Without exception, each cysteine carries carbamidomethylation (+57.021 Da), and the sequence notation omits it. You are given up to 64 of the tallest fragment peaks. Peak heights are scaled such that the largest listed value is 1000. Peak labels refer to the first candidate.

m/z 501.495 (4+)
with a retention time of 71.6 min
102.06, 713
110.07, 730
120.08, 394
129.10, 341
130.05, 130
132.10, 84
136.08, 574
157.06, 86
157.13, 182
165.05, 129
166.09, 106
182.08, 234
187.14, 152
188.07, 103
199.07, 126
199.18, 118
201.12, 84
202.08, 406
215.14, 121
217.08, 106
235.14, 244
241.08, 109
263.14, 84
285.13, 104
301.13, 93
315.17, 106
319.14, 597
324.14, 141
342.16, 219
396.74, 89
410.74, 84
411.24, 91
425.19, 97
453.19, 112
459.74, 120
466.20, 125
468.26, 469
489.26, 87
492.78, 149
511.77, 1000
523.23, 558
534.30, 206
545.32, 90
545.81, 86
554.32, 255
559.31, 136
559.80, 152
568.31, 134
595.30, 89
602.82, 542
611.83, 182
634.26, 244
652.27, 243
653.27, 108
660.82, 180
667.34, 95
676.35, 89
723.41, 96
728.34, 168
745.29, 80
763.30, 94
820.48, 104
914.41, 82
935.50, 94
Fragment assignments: [(182.08, "y1 +Y"), (319.14, "y2 +H"), (466.20, "y3 +F"), (523.23, "y4 +G"), (652.27, "y5 +E"), (202.08, "b2 +SN"), (315.17, "b3 +I"), (820.48, "b7"), (410.74, "b7^2+"), (935.50, "b8 +D"), (468.26, "b8^2+"), (511.77, "b9^2+ +S"), (568.31, "b10^2+ +I"), (611.83, "b11^2+ +S"), (676.35, "b12^2+ +E"), (301.13, "y2-18"), (634.26, "y5-18"), (763.30, "y6-18"), (459.74, "b8-17^2+"), (559.31, "b10-18^2+"), (559.80, "b10-17^2+"), (602.82, "b11-18^2+"), (667.34, "b12-18^2+"), (199.07, "int SE-18"), (201.12, "int SI"), (217.08, "int SE"), (285.13, "int FH"), (342.16, "int GFH"), (102.06, "immonium E"), (110.07, "immonium H"), (120.08, "immonium F"), (136.08, "immonium Y")]
First choice: SNIVRLHDSISEEGFHY [very high, 99%]
Modified residues: none | Elemental formula: C88H131N25O29 | Calculated mass: 2001.9545 Da | Explained intensity: 68% | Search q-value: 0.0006 | From protein: Calcium/calmodulin-dependent protein kinase type II subunit beta (CAMK2B, Q13554) | Location: 71-87 | Peptide ends: one end was not made by the enzyme | Order taken from the database: S1-N2, V4-H7

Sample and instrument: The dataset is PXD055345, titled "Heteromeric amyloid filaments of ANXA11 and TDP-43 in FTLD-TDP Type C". Organism of origin: Homo sapiens. Sample conditions: material: prefrontal cortex, sarkosyl-insoluble filament extract; clinical group: FTLD-TDP type C; extract: sarkosyl-insoluble, chymotrypsin digest; fraction: 4. enzyme=chymotrypsin. Fragment spectra were generated by HCD and measured on Q Exactive Plus.